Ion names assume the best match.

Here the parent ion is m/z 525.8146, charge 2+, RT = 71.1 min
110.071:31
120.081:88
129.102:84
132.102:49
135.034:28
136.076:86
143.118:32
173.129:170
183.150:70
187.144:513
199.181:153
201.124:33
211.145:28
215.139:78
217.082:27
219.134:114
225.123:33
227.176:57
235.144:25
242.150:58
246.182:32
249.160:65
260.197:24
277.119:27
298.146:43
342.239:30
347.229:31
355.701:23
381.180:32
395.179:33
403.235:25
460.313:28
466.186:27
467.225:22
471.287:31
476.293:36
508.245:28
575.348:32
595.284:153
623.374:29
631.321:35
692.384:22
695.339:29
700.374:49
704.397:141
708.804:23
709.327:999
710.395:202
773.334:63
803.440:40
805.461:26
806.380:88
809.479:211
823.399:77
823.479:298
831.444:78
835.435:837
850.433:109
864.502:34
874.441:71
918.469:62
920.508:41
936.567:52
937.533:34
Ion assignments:
m/z 132.102: y(1) +I
m/z 260.197: y(2) +K
m/z 347.229: y(3) +S
m/z 460.313: y(4) +I
m/z 623.374: y(5) +Y
m/z 809.479: y(7) +SV
m/z 937.533: y(8) +Q
m/z 242.150: b(2) +IQ
m/z 704.397: b(6)
m/z 920.508: y(8)-NH3
m/z 225.123: b(2)-NH3
m/z 136.076: imm(Y)
Candidate: IQSVYISKI
Confidence: probable
Chemical formula: C49H83N11O14 | Precursor error: +2.4 ppm | Explained intensity: 12% | Backbone bonds with an ion: 7 of 8 | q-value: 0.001 | Taxon: Homo sapiens | Residues the ladder does not order: S3-V4

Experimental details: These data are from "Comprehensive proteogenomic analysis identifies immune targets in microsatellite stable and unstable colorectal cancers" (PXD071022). Origin (species): Homo sapiens. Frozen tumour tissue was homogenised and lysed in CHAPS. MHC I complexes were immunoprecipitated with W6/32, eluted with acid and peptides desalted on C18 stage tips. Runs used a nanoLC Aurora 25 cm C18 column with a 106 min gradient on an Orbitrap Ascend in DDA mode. Recorded for this sample: material: primary tumor tissue (colon); clinical group: colorectal adenocarcinoma; extract: HLA class I peptides (W6/32 immunoprecipitation). Protease: none. Spectra from Orbitrap Ascend.